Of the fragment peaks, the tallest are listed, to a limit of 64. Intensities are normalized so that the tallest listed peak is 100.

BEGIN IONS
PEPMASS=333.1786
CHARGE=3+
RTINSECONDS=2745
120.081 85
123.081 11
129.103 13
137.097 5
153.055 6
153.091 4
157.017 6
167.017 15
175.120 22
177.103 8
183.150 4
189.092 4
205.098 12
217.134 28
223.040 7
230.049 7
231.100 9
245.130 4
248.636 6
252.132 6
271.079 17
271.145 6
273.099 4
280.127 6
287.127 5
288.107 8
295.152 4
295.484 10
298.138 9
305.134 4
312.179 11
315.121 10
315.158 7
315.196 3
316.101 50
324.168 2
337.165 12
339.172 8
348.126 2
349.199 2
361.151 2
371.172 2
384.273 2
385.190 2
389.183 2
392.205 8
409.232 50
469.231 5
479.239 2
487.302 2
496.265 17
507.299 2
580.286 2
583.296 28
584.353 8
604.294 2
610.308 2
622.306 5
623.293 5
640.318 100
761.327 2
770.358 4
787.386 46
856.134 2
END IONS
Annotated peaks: 640.318 [y6], 120.081 [immonium F], 409.232 [y3], 787.386 [y7], 217.134 [internal-PF-CO], 583.296 [y5], 175.120 [y1], 496.265 [y4], 205.098 [internal-FG], 312.179 [y2], 295.484 [y8^3], 177.103 [internal-FG-CO], 392.205 [y3-NH3], 248.636 [y4^2], 623.293 [y6-NH3], 622.306 [y6-H2O], 295.152 [y2-NH3], 183.150 [a2], 770.358 [y7-NH3], 245.130 [internal-PF], 389.183 [internal-PFGS], 479.239 [y4-NH3], 385.190 [y7-H2O^2]
Top candidate: LPFGSSPHR, very strong, 99%
Mods: none; Molecular formula: C45H68N14O12; Precursor error: -0.1 ppm; Backbone bonds with an ion: 8 of 8; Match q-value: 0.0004; From protein: Osteopetrosis-associated transmembrane protein 1 (OSTM1, Q86WC4); Protein positions: 33-41; Protein's organism: Homo sapiens

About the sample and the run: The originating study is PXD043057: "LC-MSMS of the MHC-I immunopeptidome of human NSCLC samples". The specimen is from Homo sapiens. Sample details: material: lung tumor tissue; clinical group: non-small cell lung carcinoma; extract: MHC class I immunoprecipitation (W6/32), eluted peptides. The peptides were not produced by a protease digestion step. The peptides were measured on orbitrap.